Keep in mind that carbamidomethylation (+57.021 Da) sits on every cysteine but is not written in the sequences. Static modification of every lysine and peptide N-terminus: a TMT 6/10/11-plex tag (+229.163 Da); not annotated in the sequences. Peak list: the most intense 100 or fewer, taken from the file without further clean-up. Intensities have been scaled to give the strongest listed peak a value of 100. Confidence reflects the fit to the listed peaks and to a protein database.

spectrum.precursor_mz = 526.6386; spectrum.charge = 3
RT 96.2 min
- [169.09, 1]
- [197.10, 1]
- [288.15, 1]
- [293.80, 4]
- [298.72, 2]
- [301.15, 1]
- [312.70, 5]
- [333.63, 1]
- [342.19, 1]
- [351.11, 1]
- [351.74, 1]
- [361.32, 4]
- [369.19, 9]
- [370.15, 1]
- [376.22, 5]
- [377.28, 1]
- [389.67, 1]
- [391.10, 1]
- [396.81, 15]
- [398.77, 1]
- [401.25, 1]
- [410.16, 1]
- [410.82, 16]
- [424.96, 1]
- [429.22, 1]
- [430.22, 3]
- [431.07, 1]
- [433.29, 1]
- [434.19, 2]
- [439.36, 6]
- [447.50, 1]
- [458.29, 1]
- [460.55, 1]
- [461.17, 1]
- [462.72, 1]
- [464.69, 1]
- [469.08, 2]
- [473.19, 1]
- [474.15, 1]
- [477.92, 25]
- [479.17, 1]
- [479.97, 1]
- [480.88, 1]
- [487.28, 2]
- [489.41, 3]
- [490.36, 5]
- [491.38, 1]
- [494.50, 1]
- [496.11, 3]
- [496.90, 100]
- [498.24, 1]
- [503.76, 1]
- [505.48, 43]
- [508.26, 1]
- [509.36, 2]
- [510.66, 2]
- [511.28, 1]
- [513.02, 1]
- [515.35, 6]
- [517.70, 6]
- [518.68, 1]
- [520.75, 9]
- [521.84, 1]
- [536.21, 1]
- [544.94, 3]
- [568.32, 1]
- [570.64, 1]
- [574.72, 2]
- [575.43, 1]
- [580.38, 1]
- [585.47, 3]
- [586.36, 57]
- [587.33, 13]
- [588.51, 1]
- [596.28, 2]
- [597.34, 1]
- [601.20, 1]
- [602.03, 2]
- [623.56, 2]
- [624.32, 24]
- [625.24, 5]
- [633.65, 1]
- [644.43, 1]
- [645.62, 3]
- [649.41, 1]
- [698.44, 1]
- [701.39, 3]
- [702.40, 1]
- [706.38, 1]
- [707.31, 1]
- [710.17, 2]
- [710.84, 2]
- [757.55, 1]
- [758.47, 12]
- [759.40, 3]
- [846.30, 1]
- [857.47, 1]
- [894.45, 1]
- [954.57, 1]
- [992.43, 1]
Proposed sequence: AEGHPVGDPLK, near certain, 99%
Molecular formula: C65[13C]8H118N16[15N]2O20 | Monoisotopic mass: 1576.8979 Da | Precursor error: -2.5 ppm | Matched intensity: 65% | Bonds covered: 8 of 10 | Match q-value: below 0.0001 | Source protein: Leucine-rich PPR motif-containing protein, mitochondrial (Lrpprc, Q5SGE0)
Labelled peaks: 293.80 [y3++]; 312.70 [b4++]; 361.32 [b5++]; 376.22 [y1]; 377.28 [y1 13C]; 410.82 [b6++]; 430.22 [b2]; 431.07 [b2 13C]; 439.36 [b7++]; 477.92 [y7++]; 489.41 [y2]; 496.90 [b8++]; 520.75 [precursor-H2O+++]; 574.72 [y9++]; 586.36 [y3]; 587.33 [y3 13C]; 596.28 [a4]; 602.03 [b10++]; 624.32 [b4]; 625.24 [b4 13C]; 701.39 [y4]; 702.40 [y4 13C]; 758.47 [y5]; 759.40 [y5 13C]

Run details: Species: Rattus norvegicus. Conditions of this sample: strain: Han Wistar (RjHan:WI); time: 12 weeks on diet; diet: CDAA and CSAA animals mixed in one TMT plex. Proteolytic enzyme: trypsin. The instrument was Orbitrap Fusion Lumos, and the fragmentation method was CID. The fragment scans are low resolution (about ±0.5 m/z).